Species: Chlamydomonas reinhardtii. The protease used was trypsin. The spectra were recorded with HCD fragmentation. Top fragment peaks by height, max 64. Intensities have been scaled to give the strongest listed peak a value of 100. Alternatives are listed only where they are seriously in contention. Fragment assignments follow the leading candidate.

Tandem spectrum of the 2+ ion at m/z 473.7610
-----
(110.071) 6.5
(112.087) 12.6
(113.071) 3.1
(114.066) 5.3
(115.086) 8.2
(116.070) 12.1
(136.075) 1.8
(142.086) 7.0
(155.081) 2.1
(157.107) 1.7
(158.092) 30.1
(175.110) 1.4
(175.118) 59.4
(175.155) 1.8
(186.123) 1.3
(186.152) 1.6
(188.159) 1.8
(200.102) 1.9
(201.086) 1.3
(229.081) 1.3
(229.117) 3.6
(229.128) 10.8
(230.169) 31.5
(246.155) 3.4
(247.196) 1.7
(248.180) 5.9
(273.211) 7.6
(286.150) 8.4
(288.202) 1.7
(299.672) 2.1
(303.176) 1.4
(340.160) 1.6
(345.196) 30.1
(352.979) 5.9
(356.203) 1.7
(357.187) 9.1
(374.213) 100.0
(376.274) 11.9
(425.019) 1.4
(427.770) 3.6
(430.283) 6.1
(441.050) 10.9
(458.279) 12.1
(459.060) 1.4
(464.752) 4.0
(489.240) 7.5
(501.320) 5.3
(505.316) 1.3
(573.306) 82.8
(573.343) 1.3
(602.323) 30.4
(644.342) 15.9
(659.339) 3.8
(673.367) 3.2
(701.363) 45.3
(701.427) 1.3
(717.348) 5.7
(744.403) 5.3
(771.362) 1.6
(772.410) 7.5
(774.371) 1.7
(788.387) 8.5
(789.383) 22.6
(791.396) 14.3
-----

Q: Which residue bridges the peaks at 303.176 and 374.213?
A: Taking the difference yields 71.037, in agreement with alanine (A), residue mass 71.037.

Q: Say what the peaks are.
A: 175.118 -> y1 +R, 246.155 -> y2 +A, 303.176 -> y3 +G, 374.213 -> y4 +A, 489.240 -> y5 +D, 602.323 -> y6 +L, 345.196 -> b1 +(tmt)-D, 458.279 -> b2 +L, 573.306 -> b3 +D, 644.342 -> b4 +A, 701.363 -> b5 +G, 157.107 -> y1-18, 158.092 -> y1-17, 229.128 -> y2-17, 286.150 -> y3-17, 356.203 -> y4-18, 357.187 -> y4-17, 430.283 -> a2, 673.367 -> a5, 464.752 -> parent-18^2, 200.102 -> internal AGA, 229.117 -> internal LD, 112.087 -> imm R-17, 230.169 -> intact tag

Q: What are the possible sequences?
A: (tmt)-DLDAGAR (0.99)

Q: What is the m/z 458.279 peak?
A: The signal at m/z 458.279 corresponds to b2, namely the first 2 residues (DL), charge 1+.

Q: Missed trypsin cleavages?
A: Zero.

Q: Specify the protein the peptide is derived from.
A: Cyclic nucleotide-binding domain-containing protein (CHLRE_17g706900v5, A0A2K3CPD1), residues 8 to 14.

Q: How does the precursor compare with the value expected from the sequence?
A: m/z calculated: 473.7614. Resulting error: -0.8 ppm.